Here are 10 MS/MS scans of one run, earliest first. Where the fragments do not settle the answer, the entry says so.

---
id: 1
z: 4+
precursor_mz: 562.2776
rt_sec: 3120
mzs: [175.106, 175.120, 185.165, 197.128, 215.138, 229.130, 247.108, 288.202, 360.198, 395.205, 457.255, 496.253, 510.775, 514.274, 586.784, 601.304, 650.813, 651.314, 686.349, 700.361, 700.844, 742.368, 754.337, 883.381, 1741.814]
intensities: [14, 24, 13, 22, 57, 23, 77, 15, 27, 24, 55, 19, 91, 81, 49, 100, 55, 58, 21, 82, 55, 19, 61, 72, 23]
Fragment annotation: 175.120 is y1 | 360.198 is y4 | 457.255 is y5 | 229.130 is y5^2 | 514.274 is y6 | 601.304 is y7 | 700.361 is y8 | 586.784 is b10^2 | 650.813 is b11^2 | 651.314 is b11^2 iso1
Proposed peptides:
1) RANDQGM[Oxidation]RQVQVM[Oxidation]VSGPGAGR, probability 90%
Explained intensity: 49%
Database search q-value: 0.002

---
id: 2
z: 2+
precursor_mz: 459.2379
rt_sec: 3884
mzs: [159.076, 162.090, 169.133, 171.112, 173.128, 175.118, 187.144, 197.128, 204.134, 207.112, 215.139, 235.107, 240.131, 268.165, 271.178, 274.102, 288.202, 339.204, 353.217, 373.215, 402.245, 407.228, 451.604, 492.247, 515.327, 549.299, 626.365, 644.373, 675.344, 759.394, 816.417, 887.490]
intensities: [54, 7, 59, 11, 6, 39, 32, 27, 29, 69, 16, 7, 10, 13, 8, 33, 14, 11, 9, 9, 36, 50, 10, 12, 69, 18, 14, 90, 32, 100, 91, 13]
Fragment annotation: 175.118 is y1 | 288.202 is y2 | 402.245 is y3 | 515.327 is y4 | 644.373 is y5 | 759.394 is y6 | 816.417 is y7 | 159.076 is b2 | 274.102 is b3 | 271.178 is y2-NH3 | 626.365 is y5-H2O
Proposed peptides:
1) TGDELNIR, probability 95%
Explained intensity: 55%
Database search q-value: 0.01

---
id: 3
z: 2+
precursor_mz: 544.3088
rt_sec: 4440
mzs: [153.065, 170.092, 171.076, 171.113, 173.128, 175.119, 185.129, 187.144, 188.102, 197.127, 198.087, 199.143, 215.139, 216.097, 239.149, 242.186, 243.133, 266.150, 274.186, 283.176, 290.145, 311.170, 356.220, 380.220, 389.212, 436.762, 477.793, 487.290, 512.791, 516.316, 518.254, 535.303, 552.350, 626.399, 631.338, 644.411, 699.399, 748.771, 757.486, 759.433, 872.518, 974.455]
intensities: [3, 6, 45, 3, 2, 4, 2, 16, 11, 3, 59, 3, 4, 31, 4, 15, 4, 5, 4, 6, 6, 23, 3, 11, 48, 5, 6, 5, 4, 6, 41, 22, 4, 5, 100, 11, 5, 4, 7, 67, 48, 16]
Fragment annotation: none
Proposed peptides: no reliable match

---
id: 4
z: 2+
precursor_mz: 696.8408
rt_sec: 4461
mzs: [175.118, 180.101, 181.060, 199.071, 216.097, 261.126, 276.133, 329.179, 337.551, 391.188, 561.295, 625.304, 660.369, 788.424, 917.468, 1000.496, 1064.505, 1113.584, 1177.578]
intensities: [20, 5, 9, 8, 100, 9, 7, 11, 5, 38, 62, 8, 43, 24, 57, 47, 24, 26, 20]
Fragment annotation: 175.118 is y1 | 561.295 is y5 | 917.468 is y8 | 1064.505 is y9 | 1177.578 is y10 | 216.097 is b3 | 329.179 is b4 | 1000.496 is y9-CH4SO | 1113.584 is y10-CH4SO | 261.126 is int. LM[Oxidation]
Proposed peptides:
1) GASLM[Oxidation]LNELASDR, probability 85%
2) something else, probability 15%
Explained intensity: 72%
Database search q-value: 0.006

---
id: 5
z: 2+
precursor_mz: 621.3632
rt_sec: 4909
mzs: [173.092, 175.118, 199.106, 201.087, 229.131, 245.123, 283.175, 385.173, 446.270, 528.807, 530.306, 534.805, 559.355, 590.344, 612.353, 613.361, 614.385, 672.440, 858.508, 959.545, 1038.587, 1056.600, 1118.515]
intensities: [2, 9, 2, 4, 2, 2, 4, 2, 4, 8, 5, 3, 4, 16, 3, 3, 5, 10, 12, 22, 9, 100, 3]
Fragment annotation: none
Proposed peptides: unknown

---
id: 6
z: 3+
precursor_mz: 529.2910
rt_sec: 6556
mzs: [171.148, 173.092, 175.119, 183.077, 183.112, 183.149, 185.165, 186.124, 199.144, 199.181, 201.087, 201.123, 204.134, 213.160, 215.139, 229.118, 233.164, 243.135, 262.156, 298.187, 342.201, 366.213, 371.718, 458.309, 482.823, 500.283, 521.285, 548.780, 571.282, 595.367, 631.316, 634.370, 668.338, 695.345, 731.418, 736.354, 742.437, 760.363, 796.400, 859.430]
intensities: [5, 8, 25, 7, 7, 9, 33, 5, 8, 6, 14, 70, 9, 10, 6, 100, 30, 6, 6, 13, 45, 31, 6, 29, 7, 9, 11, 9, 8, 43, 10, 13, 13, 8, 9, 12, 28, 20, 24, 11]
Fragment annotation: none
Proposed peptides: unassigned

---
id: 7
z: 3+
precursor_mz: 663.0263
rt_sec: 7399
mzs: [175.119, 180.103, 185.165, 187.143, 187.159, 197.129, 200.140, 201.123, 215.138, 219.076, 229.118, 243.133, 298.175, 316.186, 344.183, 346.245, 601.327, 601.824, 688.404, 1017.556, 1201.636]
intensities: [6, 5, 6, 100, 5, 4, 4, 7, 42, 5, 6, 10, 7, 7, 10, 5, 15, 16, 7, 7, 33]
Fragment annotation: 346.245 is y3 | 688.404 is y6 | 1017.556 is y9 | 1201.636 is y11 | 601.327 is y11^2 | 215.138 is b2 | 316.186 is b3 | 200.140 is y2-H2O | 201.123 is y2-NH3 | 197.129 is b2-H2O | 298.175 is b3-H2O | 187.143 is a2 | 229.118 is int. EV | 243.133 is int. LE | 344.183 is int. TLE | 601.824 is y11^2 iso1
Proposed peptides:
1) TITLEVEPSDTIENVKAK, probability 90%
Explained intensity: 91%
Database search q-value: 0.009

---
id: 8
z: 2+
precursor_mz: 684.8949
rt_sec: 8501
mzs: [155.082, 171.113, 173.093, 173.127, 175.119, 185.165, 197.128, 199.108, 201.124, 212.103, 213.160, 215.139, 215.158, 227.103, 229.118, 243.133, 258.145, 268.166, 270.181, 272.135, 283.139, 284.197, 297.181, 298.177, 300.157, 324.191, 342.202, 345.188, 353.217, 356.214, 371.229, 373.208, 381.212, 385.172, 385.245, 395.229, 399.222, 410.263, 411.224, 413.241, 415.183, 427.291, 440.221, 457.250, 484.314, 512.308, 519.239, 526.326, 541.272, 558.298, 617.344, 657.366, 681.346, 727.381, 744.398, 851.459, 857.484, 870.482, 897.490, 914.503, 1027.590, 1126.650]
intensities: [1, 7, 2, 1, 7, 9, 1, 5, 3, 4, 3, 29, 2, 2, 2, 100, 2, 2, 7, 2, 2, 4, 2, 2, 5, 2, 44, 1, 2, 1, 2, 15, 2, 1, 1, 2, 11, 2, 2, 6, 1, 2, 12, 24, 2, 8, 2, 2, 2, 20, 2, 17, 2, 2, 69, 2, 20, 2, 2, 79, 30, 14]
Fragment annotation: 175.119 is y1 | 744.398 is y6 | 857.484 is y7 | 1027.590 is y9 | 1126.650 is y10 | 243.133 is b2 | 342.202 is b3 | 399.222 is b4 | 512.308 is b5 | 324.191 is b3-H2O | 381.212 is b4-H2O | 215.139 is a2 | 371.229 is a4 | 484.314 is a5 | 171.113 is int. GL | 199.108 is int. PT | 201.124 is int. EV-CO | 229.118 is int. EV | 270.181 is int. VGL | 284.197 is int. GLI | 413.241 is int. GLIE
Proposed peptides:
1) IEVGLIELPTER, probability 35%
2) something else, probability 65%

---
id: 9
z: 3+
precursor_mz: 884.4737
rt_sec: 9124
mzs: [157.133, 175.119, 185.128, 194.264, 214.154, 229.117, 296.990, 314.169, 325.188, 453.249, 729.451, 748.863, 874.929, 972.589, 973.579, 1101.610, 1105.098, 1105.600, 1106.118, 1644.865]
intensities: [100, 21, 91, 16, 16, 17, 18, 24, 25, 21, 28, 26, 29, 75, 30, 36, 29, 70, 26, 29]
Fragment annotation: none
Proposed peptides: none found

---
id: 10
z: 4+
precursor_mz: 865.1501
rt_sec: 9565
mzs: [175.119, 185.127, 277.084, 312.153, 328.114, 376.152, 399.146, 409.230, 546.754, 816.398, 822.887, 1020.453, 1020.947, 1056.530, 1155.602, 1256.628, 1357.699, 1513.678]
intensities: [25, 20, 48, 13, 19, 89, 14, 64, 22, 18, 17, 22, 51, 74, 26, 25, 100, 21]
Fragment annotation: none
Proposed peptides: no confident match

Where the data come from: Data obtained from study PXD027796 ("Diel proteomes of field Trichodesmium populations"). Sample conditions: organism: Trichodesmium; material: colonies of mixed morphology; setting: open ocean surface, subtropical Atlantic; extract: SDS protein extract, tryptic digest. The proteins were cleaved with trypsin. The peptides were measured on Q Exactive HF.